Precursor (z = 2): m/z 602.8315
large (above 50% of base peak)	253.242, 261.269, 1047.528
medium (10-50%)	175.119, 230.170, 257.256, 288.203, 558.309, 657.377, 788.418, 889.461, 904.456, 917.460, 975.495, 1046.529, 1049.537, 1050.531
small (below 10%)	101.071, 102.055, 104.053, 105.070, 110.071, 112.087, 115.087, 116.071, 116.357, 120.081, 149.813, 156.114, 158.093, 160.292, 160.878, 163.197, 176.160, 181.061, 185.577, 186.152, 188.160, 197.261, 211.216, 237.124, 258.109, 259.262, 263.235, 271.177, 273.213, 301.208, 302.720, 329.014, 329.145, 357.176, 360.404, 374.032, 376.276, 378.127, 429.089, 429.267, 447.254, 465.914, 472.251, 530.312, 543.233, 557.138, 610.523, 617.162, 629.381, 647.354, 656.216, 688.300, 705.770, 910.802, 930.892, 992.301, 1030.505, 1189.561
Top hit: (tmt)-AQEVMELR
Reliability: 0.99
Next best: none in contention
Modifications: a TMT 6/10/11-plex tag on the N-terminus | Molecular formula: C48[13C]4H90N13[15N]O16S | Explained intensity: 39% | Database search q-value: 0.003 | Organism: Mytilus galloprovincialis
Labelled peaks: {"657.377": "b4", "230.170": "tag ion", "558.309": "b3", "288.203": "y2", "175.119": "y1", "917.460": "b6", "788.418": "b5", "904.456": "y7", "889.461": "a6", "429.267": "b2", "647.354": "y5", "102.055": "imm. E", "301.208": "b1", "629.381": "a4", "158.093": "y1-NH3", "271.177": "y2-NH3", "273.213": "a1", "530.312": "a3", "357.176": "internal QEV", "104.053": "imm. M", "112.087": "imm. R-NH3", "101.071": "imm. Q"}

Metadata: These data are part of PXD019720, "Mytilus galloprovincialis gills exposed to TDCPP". The biological source of the sample is Mytilus galloprovincialis. Gill proteins extracted in urea/thiourea/CHAPS, pooled (4 gills), acetone-precipitated, reduced, alkylated, trypsin-digested, TMT6plex-labelled, high-pH reversed-phase fractionated (8 fractions); nanoLC-MS/MS on an LTQ Orbitrap Elite. Sample conditions: run type: fraction series; material: gills; mixed conditions: control, solvent control (acetone) and TDCPP 10 µg/L at 7 and 28 days; extract: high pH reversed-phase peptide fraction; fraction: fraction 2. Digestion of the proteins employed trypsin. These spectra were measured on LTQ Orbitrap Elite.